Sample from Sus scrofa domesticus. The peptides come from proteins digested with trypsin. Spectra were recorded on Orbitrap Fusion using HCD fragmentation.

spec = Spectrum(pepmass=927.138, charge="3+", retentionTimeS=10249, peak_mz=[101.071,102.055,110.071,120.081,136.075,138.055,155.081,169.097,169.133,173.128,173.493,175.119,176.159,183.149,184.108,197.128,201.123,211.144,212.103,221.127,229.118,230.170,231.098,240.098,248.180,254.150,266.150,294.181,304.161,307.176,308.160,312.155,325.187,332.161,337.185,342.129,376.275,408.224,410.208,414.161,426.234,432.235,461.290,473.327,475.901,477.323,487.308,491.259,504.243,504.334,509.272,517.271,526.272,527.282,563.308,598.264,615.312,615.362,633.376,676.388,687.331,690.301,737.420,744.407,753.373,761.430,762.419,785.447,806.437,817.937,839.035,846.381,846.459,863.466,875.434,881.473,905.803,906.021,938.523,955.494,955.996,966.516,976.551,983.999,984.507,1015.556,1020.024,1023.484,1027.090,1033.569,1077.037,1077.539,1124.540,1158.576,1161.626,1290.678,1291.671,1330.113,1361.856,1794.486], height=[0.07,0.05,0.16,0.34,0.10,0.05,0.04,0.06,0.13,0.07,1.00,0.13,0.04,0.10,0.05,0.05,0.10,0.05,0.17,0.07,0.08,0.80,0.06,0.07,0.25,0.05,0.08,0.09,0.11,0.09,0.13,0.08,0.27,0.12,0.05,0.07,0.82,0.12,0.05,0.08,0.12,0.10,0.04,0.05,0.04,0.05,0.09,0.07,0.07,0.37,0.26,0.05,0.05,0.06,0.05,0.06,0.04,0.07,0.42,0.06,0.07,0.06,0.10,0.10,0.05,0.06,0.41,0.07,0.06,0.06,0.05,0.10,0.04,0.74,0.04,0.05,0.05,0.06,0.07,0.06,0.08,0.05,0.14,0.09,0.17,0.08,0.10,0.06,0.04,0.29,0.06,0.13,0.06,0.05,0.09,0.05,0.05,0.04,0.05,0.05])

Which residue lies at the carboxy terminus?
K, that is, lysine.

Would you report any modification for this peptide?
Yes. On the peptide: carbamidomethylation on C10 and a TMT 6/10/11-plex tag on K24.

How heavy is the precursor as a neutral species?
The calculation (m/z − 1.00728) × 3 returns 2778.392 Da.

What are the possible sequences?
NPLTTPLSGC(+57.02)TFTVEGAGLTEEQK(+229.16)
Confidence in the match: 0.99

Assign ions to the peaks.
  376.28 y1
  504.33 y2
  633.38 y3
  762.42 y4
  863.47 y5
  432.24 y5++
  976.55 y6
  1033.57 y7
  1161.63 y9
  1290.68 y10
  212.10 b2
  325.19 b3
  426.23 b4
  527.28 b5
  737.42 b7
  881.47 b9
  487.31 y2-NH3
  615.36 y3-H2O
  744.41 y4-H2O
  1015.56 y7-H2O
  307.18 b3-H2O
  308.16 b3-NH3
  408.22 b4-H2O
  509.27 b5-H2O
  806.44 b8-H2O
  1023.48 b10-H2O
  1124.54 b11-H2O
  184.11 a2
  173.13 internal LS-CO
  183.15 internal PL-CO
  201.12 internal LS
  211.14 internal PL
  229.12 internal VE
  231.10 internal TE
  101.07 Q immonium
  102.06 E immonium
  120.08 F immonium
  230.17 intact tag
  1291.67 y10 isotope

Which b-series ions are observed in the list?
b2, b3, b4, b5, b7 and b9.

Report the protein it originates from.
Protein-glutamine gamma-glutamyltransferase 2 (TGM2, A0A0B8RZZ6), residues 611 to 634.